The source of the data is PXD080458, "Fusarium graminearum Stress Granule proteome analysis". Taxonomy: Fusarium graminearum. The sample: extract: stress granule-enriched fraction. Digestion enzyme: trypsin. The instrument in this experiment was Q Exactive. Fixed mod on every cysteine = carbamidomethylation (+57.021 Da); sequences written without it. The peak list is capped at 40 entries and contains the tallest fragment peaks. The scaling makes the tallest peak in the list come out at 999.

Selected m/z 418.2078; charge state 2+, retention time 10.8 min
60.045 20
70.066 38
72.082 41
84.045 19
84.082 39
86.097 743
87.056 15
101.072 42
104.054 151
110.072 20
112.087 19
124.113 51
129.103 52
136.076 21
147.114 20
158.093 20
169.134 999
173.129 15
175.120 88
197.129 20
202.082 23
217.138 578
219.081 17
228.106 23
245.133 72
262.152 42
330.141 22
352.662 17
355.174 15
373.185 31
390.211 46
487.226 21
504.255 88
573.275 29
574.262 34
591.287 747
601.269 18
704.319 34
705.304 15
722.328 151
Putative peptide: LMSNQSR [0.99]
Modified residues: none; Calculated monoisotopic mass: 834.4018 Da; Error: -0.9 ppm; Cleavages seen: 6 of 6; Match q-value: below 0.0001; Source protein: Mitochondrial GTP/GDP carrier protein 1 (FUG_LOCUS541981, A0A2H3HHN7); Species: Gibberella zeae
Assigned peaks:
60.045	immonium S
84.045	immonium Q-NH3
86.097	immonium L/I
87.056	immonium N
101.072	immonium Q
104.054	immonium M
112.087	immonium R-NH3
158.093	y1-NH3
175.120	y1
202.082	SN internal
217.138	a2
219.081	MS internal
245.133	b2
262.152	y2
330.141	SNQ internal
352.662	y6-H2O 2+
373.185	y3-NH3
390.211	y3
487.226	y4-NH3
504.255	y4
573.275	y5-H2O
574.262	b5
591.287	y5
704.319	y6-H2O
705.304	y6-NH3
722.328	y6